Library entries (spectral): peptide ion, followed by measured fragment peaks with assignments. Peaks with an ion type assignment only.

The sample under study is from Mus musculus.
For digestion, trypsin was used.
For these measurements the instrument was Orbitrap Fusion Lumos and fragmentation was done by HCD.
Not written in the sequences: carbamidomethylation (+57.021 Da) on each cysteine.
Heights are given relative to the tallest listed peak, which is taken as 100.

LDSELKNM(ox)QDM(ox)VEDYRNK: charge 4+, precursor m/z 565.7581
824.384, 100 <y6>
580.317, 80 <y4>
923.452, 52 <y7>
695.339, 52 <y5>
229.117, 50 <b2>
201.122, 48 <a2>
217.081, 37 <int SE>
314.096, 34 <int DSE-18>
819.875, 28 <y13-64(2+)>
290.662, 26 <y4(2+)>
755.828, 23 <y12-64(2+)>
189.086, 22 <int SE-28>
876.415, 22 <y14-64(2+)>
851.875, 21 <y13(2+)>
806.373, 19 <y6-18>
332.107, 18 <int DSE>
677.971, 18 <y16(3+)>
908.417, 18 <y14(2+)>
787.827, 16 <y12(2+)>
1070.486, 16 <y8>
462.230, 14 <y7(2+)>
535.747, 14 <y8(2+)>
1006.489, 14 <y8-64>
807.365, 12 <y6-17>
716.311, 12 <y17(3+)>
427.180, 12 <b4-18>
1121.511, 12 <y9-64>
606.281, 11 <y14(3+) M+1>
242.185, 11 <int LK>
203.065, 11 <int DS>
710.310, 10 <b12-17(2+)>
503.749, 10 <y8-64(2+)>
648.777, 10 <y10-17(2+)>
175.070, 9 <int DS-28>
1185.514, 9 <y9>
605.947, 8 <y14(3+)>
563.289, 8 <y4-17>
412.696, 7 <y6(2+)>
P(correct): 99%